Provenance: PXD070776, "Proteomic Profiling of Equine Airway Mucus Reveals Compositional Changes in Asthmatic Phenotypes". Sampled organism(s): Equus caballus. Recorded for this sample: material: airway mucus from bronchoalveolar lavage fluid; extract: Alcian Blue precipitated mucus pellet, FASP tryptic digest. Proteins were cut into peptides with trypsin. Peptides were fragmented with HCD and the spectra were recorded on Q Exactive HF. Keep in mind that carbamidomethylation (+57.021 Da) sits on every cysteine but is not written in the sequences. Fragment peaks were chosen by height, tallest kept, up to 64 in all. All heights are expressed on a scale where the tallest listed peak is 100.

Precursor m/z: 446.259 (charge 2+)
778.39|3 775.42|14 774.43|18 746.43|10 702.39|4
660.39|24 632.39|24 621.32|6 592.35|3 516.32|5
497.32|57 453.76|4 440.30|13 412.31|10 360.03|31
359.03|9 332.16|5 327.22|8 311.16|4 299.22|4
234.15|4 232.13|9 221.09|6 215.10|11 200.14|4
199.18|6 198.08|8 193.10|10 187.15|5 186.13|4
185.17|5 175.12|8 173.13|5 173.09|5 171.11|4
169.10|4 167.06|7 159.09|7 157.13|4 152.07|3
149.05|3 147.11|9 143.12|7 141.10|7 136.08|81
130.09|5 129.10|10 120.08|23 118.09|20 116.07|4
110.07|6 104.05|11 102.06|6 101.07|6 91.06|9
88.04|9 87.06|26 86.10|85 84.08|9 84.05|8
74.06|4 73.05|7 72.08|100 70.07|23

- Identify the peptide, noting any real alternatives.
  1. RGIIGYNV | confident, 98%

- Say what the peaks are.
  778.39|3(?) 775.42|14(?) 774.43|18(b7) 746.43|10(a7) 702.39|4(?)
660.39|24(b6) 632.39|24(a6) 621.32|6(?) 592.35|3(?) 516.32|5(?)
497.32|57(b5) 453.76|4(?) 440.30|13(b4) 412.31|10(a4) 360.03|31(?)
359.03|9(?) 332.16|5(?) 327.22|8(b3) 311.16|4(?) 299.22|4(a3)
234.15|4(?) 232.13|9(y2) 221.09|6(GY internal) 215.10|11(y2-NH3) 200.14|4(?)
199.18|6(?) 198.08|8(?) 193.10|10(GY-CO internal) 187.15|5(?) 186.13|4(?)
185.17|5(?) 175.12|8(?) 173.13|5(?) 173.09|5(?) 171.11|4(GI internal)
169.10|4(?) 167.06|7(?) 159.09|7(?) 157.13|4(?) 152.07|3(?)
149.05|3(?) 147.11|9(?) 143.12|7(GI-CO internal) 141.10|7(?) 136.08|81(imm(Y))
130.09|5(?) 129.10|10(?) 120.08|23(?) 118.09|20(y1) 116.07|4(?)
110.07|6(?) 104.05|11(?) 102.06|6(?) 101.07|6(?) 91.06|9(?)
88.04|9(?) 87.06|26(imm(N)) 86.10|85(imm(L/I)) 84.08|9(?) 84.05|8(?)
74.06|4(?) 73.05|7(?) 72.08|100(imm(V)) 70.07|23(?)

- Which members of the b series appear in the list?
  b3, b4, b5, b6 and b7.

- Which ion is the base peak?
  m/z 72.08: imm(V), the immonium ion of valine.

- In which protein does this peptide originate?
  ATP synthase subunit (F7BYD1), residues 192 to 199; it is shared, with other genes numbering 1.

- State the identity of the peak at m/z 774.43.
  m/z: 774.43 | Ion: b7 | Description: the first 7 residues (RGIIGYN), charge 1+